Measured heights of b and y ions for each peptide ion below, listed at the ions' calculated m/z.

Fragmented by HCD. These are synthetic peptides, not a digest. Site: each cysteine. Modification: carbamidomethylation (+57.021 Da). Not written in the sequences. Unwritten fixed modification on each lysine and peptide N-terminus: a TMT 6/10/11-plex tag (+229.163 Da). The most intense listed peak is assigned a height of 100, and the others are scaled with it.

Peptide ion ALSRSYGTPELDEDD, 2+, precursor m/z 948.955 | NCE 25
[134.04,1] "y1" | [249.07,3] "y2" | [301.21,5] "b1" | [414.29,5] "b2" | [533.30,5] "b8^2+"
[606.23,3] "y5" | [646.35,21] "b10^2+" | [657.42,3] "b4" | [702.89,17] "b11^2+" | [744.46,2] "b5"
[760.40,86] "b12^2+" | [824.92,31] "b13^2+" | [832.32,25] "y7" | [882.44,100] "b14^2+" | [907.52,5] "b6"
[933.37,3] "y8" | [964.54,3] "b7" | [990.39,2] "y9" | [1065.59,20] "b8" | [1291.68,3] "b10"
[1404.77,1] "b11" | [1483.62,3] "y13"

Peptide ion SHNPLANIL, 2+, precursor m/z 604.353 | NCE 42
[245.19,5] "y2" | [317.20,11] "b1" | [333.18,100] "b4^2+" | [389.72,34] "b5^2+" | [425.24,14] "b6^2+"
[454.26,50] "b2" | [482.26,2] "b7^2+" | [568.30,95] "b3" | [665.36,5] "b4" | [778.44,7] "b5"
[849.48,5] "b6" | [963.52,5] "b7"

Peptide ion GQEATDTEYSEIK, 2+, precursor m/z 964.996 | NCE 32
[287.19,17] "b1" | [376.28,93] "y1" | [415.25,25] "b2" | [489.36,57] "y2" | [544.29,57] "b3"
[615.33,34] "b4" | [618.40,18] "y3" | [705.43,33] "y4" | [716.38,20] "b5" | [831.40,100] "b6"
[868.50,38] "y5" | [932.45,17] "b7" | [997.54,14] "y6" | [1061.49,42] "b8" | [1098.59,67] "y7"
[1213.61,20] "y8" | [1224.56,23] "b9" | [1311.59,13] "b10" | [1314.66,24] "y9" | [1385.70,26] "y10"
[1440.63,43] "b11" | [1514.74,13] "y11" | [1553.72,27] "b12" | [1642.80,5] "y12"

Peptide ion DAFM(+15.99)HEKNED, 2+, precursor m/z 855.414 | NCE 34
[345.20,100] "b1" | [416.23,76] "b2" | [500.75,8] "y6^2+" | [563.30,71] "b3" | [574.27,3] "y7^2+"
[667.35,18] "b7^2+" | [683.32,4] "y9^2+" | [710.34,19] "b4" | [724.37,13] "b8^2+" | [734.39,69] "y4"
[788.90,34] "b9^2+" | [847.40,24] "b5" | [863.43,45] "y5" | [976.44,9] "b6" | [1000.49,52] "y6"
[1147.53,5] "y7" | [1365.63,7] "y9"

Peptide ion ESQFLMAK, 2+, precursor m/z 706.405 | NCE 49
[359.21,72] "b1" | [376.28,36] "y1" | [446.24,61] "b2" | [447.31,32] "y2" | [574.30,100] "b3"
[578.35,19] "y3" | [691.44,9] "y4" | [721.37,53] "b4" | [834.46,19] "b5" | [838.51,4] "y5"
[965.50,5] "b6"

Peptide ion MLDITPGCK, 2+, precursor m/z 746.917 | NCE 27
[361.21,34] "b1" | [376.28,12] "y1" | [474.29,27] "b2" | [536.31,4] "y2" | [589.32,99] "b3"
[593.33,6] "y3" | [690.38,100] "y4" | [702.41,41] "b4" | [791.43,44] "y5" | [803.45,53] "b5"
[904.51,45] "y6" | [957.53,3] "b7" | [1019.54,16] "y7" | [1117.56,3] "b8" | [1132.62,14] "y8"

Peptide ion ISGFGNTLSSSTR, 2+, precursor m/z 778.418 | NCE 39
[175.12,100] "y1" | [276.17,18] "y2" | [343.25,66] "b1" | [363.20,10] "y3" | [430.29,31] "b2"
[450.23,18] "y4" | [487.31,48] "b3" | [537.26,21] "y5" | [634.38,52] "b4" | [650.35,19] "y6"
[691.40,44] "b5" | [751.39,8] "y7" | [805.44,71] "b6" | [906.49,35] "b7" | [922.46,16] "y9"
[1126.55,25] "y11" | [1213.58,50] "y12"